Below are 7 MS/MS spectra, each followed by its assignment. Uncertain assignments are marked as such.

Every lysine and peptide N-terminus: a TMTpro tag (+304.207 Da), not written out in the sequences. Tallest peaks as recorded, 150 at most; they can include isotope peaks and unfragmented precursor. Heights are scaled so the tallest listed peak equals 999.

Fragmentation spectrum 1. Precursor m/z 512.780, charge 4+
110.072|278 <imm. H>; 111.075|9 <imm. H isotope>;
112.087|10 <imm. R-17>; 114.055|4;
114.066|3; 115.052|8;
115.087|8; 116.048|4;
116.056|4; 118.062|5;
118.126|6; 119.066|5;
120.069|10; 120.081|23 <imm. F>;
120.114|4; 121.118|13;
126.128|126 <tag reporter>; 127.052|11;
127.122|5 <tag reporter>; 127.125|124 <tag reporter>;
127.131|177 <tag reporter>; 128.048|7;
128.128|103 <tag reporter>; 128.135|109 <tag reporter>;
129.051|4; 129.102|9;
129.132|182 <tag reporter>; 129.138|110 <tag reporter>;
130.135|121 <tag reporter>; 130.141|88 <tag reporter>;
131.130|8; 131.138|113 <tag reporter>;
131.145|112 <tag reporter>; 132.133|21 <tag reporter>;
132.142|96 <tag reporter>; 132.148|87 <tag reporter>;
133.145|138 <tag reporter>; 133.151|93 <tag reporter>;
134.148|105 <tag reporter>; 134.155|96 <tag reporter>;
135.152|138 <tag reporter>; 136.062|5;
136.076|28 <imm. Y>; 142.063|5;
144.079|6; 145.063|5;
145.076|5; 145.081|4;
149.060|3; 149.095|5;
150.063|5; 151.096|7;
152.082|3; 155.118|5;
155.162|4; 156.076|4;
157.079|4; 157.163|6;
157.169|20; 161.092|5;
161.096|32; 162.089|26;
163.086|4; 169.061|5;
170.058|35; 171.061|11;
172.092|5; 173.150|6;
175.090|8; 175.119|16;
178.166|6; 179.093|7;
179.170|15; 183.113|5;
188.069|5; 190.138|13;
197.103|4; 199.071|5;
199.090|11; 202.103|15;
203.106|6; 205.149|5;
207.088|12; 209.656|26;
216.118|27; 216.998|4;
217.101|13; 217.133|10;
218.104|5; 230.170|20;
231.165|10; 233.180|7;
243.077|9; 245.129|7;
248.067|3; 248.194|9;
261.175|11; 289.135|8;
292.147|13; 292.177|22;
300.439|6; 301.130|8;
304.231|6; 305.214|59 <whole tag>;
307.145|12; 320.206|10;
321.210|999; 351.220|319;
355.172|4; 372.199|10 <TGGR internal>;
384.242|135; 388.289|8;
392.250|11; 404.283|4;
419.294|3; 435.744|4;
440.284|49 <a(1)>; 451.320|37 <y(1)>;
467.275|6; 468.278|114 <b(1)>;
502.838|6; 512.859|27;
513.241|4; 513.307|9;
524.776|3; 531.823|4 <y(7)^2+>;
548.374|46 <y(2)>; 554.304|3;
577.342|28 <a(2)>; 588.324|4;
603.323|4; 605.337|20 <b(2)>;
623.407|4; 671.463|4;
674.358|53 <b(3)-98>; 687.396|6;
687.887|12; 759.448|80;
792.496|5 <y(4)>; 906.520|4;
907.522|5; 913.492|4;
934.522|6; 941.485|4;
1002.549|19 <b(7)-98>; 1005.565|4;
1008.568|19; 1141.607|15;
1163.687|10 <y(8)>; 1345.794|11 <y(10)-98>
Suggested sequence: YHS(ph)LTGGRPFPK, fair; YHSLT(ph)GGRPFPK, speculative
The site of the modification is ambiguous.
Observed mass: 2047.091 Da

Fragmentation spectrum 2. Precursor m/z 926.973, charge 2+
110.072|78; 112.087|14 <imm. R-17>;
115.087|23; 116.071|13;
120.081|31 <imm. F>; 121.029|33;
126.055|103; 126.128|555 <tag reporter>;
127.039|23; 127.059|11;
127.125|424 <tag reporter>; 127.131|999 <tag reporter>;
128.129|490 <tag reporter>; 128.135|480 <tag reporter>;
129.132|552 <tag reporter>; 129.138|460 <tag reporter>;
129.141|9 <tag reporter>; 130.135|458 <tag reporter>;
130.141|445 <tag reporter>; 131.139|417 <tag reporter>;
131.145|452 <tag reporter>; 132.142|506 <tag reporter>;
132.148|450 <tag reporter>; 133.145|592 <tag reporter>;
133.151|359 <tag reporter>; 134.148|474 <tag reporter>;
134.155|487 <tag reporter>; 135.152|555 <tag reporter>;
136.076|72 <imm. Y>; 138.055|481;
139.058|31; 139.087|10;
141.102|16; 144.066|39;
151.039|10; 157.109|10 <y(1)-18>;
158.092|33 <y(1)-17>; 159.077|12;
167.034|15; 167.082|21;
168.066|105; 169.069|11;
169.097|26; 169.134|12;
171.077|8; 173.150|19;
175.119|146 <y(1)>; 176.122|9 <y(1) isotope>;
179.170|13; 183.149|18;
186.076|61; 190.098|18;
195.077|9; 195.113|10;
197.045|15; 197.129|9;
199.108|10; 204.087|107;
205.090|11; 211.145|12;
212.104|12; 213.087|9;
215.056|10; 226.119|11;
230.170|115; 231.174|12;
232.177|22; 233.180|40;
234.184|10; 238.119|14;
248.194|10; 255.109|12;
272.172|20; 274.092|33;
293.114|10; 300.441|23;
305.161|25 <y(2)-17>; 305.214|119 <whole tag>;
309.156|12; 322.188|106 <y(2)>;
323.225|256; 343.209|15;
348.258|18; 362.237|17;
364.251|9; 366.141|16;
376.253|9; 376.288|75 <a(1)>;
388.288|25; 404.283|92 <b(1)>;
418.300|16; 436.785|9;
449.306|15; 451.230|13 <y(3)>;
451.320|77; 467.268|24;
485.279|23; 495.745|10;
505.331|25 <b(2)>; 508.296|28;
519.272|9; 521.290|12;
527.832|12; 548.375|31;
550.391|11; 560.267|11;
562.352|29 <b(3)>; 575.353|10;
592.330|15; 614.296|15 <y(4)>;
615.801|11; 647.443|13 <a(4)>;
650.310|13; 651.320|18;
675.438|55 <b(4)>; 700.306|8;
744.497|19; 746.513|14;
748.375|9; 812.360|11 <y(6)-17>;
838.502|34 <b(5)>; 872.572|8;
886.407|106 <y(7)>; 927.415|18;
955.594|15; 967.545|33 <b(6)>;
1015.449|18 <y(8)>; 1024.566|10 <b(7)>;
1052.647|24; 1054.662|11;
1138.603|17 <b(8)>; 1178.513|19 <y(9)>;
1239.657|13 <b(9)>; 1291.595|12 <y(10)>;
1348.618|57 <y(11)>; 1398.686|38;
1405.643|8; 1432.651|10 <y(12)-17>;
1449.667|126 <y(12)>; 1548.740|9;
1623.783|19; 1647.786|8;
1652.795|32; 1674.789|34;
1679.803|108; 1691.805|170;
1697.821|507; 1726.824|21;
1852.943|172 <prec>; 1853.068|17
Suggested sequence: VTGLYEGNTYEFR, firm
Mods: only the fixed ones
Formula: C78[13C]7H126N18[15N]2O26
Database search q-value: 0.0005
Observed mass: 1851.931 Da

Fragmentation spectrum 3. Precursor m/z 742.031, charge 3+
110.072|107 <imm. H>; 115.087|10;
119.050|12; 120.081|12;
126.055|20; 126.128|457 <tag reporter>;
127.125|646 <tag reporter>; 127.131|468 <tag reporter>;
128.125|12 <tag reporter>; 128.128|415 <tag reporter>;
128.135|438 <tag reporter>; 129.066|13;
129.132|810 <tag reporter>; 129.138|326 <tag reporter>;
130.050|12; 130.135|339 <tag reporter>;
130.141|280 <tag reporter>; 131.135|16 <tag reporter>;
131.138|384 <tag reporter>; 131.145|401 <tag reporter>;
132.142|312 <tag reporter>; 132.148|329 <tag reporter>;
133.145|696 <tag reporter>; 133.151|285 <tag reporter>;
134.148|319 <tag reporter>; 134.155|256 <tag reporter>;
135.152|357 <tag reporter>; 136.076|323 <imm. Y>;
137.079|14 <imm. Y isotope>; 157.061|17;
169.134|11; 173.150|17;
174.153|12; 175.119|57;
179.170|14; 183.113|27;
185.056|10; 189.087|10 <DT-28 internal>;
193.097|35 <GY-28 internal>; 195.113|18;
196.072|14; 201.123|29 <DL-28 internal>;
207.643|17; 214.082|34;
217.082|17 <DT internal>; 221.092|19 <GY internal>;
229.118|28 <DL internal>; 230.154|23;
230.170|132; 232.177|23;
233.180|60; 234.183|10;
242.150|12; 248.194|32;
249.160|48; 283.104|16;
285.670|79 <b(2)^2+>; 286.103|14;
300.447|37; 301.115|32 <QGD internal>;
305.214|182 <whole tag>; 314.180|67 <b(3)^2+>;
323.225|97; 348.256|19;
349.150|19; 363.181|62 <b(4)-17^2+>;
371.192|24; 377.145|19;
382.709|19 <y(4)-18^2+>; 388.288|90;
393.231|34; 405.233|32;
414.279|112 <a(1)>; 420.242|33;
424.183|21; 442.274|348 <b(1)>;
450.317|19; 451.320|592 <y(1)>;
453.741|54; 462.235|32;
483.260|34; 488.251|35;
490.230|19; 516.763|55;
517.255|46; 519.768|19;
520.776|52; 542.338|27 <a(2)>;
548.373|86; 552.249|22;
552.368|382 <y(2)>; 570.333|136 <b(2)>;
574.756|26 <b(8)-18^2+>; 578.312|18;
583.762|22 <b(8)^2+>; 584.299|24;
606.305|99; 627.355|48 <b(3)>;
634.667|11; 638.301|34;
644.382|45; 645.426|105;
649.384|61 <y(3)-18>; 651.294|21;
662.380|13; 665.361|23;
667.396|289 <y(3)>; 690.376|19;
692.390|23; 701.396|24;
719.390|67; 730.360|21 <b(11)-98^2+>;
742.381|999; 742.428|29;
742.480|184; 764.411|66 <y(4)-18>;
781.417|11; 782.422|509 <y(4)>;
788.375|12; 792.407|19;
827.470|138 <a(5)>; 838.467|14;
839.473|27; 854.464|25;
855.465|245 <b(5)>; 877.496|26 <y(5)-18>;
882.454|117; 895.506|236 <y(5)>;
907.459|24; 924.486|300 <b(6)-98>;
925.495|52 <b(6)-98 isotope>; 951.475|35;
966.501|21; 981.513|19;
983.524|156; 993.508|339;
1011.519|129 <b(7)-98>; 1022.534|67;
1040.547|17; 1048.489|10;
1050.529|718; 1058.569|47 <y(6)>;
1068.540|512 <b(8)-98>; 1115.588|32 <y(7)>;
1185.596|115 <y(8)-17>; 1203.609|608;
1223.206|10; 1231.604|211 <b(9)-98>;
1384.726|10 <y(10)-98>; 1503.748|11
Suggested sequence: HQGDLS(ph)SGYLDDTK, fair; HQGDLSS(ph)GYLDDTK, speculative
The site of the modification is ambiguous.
Observed mass: 2223.071 Da

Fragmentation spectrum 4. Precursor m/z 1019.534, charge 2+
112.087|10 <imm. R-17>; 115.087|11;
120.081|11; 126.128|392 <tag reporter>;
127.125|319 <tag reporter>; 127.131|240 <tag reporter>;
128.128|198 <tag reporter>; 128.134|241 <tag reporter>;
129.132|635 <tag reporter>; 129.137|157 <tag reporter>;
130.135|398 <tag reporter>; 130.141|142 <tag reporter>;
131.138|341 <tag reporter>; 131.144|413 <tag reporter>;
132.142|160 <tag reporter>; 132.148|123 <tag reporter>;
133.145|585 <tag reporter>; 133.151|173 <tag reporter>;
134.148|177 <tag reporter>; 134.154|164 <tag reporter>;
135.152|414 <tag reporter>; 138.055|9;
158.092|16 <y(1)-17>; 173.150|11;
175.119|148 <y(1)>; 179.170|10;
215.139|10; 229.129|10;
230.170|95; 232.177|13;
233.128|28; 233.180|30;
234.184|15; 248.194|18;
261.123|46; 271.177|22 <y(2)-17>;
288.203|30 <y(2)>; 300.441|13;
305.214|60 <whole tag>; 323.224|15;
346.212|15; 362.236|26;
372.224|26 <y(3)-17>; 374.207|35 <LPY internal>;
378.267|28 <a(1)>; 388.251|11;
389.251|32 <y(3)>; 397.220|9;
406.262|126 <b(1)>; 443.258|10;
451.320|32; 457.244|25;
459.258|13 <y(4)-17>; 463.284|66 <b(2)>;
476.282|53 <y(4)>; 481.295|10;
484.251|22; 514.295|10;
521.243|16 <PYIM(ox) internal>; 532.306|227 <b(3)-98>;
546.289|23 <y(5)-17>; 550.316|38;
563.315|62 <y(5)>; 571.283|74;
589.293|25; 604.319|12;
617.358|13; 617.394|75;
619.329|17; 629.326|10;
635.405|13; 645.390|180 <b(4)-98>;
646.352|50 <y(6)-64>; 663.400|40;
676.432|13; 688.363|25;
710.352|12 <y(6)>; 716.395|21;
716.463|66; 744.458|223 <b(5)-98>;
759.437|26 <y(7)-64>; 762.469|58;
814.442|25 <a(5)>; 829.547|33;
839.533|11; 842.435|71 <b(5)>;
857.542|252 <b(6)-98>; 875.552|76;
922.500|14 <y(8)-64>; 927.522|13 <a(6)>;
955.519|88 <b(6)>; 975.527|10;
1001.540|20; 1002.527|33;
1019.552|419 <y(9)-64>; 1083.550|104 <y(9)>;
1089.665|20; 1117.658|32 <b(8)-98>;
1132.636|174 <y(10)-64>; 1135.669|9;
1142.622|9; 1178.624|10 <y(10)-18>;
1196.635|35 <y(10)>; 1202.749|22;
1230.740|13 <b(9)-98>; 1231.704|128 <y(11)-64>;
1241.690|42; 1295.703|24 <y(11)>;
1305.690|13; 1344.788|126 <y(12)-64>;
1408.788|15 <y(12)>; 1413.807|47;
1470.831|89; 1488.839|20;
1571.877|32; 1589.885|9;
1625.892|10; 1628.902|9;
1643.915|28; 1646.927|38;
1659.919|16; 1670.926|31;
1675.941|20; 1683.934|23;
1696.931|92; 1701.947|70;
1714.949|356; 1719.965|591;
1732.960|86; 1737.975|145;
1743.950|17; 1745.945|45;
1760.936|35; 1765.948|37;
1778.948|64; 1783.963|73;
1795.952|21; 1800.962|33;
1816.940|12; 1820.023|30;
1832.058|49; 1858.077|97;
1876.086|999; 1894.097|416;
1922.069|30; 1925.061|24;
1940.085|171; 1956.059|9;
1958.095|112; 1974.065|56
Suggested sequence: TGS(ph)IVLPYIM(ox)SSTLR, firm
Mods: phosphorylation on S3 and oxidation on M10
Formula: C81[13C]7H150N19[15N]2O29PS
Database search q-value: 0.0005
Observed mass: 2037.053 Da

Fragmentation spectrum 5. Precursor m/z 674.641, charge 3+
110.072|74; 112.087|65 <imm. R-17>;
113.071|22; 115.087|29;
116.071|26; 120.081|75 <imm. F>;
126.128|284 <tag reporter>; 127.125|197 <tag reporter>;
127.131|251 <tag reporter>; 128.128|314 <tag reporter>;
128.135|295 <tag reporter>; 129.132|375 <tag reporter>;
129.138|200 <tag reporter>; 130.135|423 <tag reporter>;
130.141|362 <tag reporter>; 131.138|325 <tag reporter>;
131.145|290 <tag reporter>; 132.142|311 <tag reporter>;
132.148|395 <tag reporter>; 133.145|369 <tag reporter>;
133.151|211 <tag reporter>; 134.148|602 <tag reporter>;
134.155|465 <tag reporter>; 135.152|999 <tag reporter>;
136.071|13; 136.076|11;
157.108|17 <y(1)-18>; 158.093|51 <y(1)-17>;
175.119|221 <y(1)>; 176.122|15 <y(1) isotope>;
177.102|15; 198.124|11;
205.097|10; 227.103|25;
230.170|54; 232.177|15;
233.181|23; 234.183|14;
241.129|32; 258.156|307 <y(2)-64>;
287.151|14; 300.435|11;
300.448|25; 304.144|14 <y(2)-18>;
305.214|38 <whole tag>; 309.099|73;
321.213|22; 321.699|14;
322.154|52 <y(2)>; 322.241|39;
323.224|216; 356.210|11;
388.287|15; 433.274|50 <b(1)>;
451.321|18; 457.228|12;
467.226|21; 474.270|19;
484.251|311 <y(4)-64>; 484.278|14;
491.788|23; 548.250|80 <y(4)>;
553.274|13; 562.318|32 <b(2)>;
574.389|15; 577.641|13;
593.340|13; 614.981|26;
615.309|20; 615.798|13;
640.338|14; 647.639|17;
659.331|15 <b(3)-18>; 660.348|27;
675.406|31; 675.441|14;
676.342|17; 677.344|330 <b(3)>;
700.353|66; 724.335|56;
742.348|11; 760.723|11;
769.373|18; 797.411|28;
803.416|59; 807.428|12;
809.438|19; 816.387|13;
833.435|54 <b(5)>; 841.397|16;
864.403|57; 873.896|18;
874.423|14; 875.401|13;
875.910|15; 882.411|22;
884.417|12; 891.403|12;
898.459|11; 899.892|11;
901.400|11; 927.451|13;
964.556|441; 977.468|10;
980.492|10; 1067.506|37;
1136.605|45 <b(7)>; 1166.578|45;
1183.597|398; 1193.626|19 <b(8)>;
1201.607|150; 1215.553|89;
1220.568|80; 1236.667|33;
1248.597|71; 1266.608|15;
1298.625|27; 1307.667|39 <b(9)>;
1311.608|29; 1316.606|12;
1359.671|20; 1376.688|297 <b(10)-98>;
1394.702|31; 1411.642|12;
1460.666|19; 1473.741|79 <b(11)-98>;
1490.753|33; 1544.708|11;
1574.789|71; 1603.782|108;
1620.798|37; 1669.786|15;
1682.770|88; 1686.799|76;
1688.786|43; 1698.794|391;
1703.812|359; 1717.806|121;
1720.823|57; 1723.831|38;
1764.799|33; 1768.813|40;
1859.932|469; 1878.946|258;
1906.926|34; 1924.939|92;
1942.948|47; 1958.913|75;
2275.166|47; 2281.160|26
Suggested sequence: QEDVGFRGNS(ph)PEM(ox)R, firm
Mods: phosphorylation on S10 and oxidation on M13
Formula: C74[13C]7H130N23[15N]2O31PS
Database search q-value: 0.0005
Observed mass: 2020.901 Da

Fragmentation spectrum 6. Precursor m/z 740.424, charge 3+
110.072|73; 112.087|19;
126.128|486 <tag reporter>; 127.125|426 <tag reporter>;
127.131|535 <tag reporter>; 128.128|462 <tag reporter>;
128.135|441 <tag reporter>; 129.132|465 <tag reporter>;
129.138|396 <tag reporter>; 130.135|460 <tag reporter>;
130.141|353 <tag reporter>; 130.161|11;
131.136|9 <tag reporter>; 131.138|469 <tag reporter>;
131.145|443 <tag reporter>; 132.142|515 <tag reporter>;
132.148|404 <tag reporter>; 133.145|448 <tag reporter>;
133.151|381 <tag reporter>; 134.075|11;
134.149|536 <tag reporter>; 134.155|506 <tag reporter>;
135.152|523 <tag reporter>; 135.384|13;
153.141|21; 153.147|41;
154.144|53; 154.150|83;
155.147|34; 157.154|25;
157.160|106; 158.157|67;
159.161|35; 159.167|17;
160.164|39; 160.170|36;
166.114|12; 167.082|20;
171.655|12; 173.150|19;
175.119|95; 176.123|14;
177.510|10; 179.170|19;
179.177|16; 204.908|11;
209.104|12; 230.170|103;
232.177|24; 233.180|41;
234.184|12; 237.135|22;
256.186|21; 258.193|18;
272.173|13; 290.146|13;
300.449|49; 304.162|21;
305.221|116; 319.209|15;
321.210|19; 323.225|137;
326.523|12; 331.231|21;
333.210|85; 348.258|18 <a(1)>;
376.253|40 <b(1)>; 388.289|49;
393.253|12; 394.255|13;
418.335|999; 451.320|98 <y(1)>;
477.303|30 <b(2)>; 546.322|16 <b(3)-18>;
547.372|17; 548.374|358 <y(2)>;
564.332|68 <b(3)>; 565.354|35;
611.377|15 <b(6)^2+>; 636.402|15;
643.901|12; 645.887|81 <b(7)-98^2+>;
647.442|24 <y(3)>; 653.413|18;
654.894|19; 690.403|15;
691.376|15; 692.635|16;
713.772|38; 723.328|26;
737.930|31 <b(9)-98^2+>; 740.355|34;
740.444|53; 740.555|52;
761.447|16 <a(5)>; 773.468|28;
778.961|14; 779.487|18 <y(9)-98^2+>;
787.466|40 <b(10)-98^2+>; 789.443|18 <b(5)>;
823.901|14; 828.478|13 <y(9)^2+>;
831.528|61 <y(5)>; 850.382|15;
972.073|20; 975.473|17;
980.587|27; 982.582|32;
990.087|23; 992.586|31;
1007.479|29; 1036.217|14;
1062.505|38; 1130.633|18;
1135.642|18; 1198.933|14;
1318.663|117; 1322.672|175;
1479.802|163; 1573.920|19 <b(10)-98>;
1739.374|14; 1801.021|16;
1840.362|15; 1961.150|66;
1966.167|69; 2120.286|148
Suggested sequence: ATSPQKS(ph)PSVPK, firm
Mods: phosphorylation on S7
Formula: C77[13C]21H167N18[15N]6O30P
Observed mass: 2218.250 Da

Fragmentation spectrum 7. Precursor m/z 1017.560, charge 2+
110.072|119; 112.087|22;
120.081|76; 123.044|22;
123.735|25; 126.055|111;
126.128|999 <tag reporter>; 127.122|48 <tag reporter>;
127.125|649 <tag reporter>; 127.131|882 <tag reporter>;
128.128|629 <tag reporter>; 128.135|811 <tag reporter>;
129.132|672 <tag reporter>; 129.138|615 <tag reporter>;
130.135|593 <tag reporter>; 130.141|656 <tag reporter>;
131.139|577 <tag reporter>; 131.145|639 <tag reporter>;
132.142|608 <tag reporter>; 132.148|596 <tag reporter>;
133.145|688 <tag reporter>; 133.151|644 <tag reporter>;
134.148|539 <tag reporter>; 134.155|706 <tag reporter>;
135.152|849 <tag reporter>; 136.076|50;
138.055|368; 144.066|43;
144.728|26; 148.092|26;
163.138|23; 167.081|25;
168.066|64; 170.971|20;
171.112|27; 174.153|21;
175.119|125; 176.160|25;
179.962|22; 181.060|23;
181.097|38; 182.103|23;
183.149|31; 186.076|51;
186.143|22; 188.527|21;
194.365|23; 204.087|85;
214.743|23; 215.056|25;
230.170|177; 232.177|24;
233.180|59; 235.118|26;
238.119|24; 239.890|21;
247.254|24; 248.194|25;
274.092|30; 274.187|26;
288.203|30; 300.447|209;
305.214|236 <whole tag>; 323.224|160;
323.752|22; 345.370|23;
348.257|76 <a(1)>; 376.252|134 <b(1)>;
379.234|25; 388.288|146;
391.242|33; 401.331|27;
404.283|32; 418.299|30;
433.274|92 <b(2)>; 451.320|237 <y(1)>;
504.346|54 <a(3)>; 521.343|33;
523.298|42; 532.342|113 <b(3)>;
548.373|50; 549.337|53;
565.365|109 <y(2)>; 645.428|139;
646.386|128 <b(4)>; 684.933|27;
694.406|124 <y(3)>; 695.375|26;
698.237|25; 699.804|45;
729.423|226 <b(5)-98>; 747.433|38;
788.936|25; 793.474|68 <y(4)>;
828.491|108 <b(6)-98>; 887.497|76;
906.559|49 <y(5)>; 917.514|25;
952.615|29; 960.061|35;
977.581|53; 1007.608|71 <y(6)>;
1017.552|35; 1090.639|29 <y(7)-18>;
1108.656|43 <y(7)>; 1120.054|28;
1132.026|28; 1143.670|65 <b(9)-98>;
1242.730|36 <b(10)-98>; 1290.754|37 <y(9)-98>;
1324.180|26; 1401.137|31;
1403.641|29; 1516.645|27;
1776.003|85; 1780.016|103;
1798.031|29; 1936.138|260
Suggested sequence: AGVNT(ph)VTTLVENK, tentative; AGVNTVT(ph)TLVENK, tentative
The site of the modification is ambiguous.
Observed mass: 2033.105 Da

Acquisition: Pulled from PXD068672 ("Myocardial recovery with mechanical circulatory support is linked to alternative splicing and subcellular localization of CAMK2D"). Derived from Homo sapiens. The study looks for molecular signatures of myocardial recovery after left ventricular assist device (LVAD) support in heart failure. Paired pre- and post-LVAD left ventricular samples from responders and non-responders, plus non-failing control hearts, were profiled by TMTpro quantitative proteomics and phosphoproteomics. SP3 digestion with Lys-C/trypsin, serial TiO2 then Fe-NTA phosphopeptide enrichment, TMTpro labelling, high-pH reversed-phase fractionation into 12 fractions, nanoLC C18 on Q Exactive HF-X, MS2 by HCD. The digesting enzyme was trypsin. The experiment used Q Exactive HF-X as its mass spectrometer. Fragment m/z values are singly charged equivalents where a charge could be assigned, and as recorded otherwise.